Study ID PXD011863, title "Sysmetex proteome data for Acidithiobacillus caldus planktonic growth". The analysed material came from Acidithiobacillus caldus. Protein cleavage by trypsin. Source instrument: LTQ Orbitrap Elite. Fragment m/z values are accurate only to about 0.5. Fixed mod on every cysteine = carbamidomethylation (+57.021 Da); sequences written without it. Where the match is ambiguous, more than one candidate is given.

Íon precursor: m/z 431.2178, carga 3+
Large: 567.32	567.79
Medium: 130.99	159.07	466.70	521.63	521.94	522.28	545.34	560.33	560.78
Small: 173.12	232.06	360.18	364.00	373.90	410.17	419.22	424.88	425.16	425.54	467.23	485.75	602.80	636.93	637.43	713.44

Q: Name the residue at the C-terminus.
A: R = arginine.

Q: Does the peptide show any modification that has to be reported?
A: No modifications to list.

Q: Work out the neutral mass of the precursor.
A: The neutral mass is 1290.632 Da, from (m/z − 1.00728) × 3.

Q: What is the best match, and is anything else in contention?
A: SAYRPEDLQGR
Confidence: 99%
Competing matches: none in contention

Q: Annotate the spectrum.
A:
a2+: 130.99
b2+: 159.07
y2+: 232.06
y3+: 360.18
b7++: 410.17
p-H2O+++: 425.54
b8++: 466.70
y8++: 485.75
b9-H2O++: 521.63
y9++: 567.32
y10++: 602.80

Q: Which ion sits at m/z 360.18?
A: The peak at m/z 360.18 is the ion y3+, which here means the last 3 residues (QGR), charge 1+.

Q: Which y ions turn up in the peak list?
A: y2, y3, y8, y9 and y10.